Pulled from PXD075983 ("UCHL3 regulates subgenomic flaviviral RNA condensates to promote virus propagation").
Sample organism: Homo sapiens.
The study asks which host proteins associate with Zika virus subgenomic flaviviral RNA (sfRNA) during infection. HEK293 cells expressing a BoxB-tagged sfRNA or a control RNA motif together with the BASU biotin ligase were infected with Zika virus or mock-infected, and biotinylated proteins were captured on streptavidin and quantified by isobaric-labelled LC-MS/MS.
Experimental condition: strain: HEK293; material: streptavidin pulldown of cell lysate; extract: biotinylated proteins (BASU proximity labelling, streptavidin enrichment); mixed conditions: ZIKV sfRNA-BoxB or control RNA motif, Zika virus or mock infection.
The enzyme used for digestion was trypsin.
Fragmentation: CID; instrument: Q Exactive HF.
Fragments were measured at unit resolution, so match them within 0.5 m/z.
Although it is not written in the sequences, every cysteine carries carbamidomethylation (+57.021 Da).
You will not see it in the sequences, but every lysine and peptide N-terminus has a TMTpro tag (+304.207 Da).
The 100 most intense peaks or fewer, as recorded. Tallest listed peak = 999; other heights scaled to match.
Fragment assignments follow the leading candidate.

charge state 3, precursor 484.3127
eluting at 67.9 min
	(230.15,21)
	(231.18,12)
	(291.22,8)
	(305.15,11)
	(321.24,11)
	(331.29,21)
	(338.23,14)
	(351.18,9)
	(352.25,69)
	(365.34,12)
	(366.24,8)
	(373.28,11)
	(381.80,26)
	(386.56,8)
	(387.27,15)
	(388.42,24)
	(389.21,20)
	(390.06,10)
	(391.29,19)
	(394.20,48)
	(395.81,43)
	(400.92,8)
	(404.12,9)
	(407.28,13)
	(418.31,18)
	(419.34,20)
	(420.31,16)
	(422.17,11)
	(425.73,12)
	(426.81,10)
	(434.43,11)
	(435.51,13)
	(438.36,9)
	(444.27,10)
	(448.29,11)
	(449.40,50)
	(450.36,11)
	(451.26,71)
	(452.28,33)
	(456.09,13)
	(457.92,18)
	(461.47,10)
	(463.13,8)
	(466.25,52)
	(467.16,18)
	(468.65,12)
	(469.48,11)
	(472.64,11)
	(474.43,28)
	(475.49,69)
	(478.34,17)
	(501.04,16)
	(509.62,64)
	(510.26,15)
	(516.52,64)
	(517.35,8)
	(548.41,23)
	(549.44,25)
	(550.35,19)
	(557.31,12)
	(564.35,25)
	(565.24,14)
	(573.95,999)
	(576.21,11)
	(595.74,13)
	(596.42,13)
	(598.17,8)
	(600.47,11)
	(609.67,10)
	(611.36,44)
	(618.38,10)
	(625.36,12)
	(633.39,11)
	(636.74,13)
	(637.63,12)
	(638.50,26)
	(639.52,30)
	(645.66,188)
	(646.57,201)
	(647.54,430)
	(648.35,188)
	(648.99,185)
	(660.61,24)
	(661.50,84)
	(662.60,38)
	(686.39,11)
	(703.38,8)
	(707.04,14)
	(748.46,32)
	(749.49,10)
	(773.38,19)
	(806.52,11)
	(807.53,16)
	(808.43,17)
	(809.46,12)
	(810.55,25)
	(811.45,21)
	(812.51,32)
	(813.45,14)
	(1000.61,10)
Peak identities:
| m/z | ion |
|---|---|
| 451.26 | y1 +K |
| 564.35 | y2 +L |
| 661.50 | y3 +P |
| 331.29 | y3++ |
| 748.46 | y4 +S |
| 352.25 | b3++ +RIE |
| 395.81 | b4++ +S |
| 662.60 | y3 iso1 |
| 749.49 | y4 iso1 |
Top candidate: RIESPLK (fair)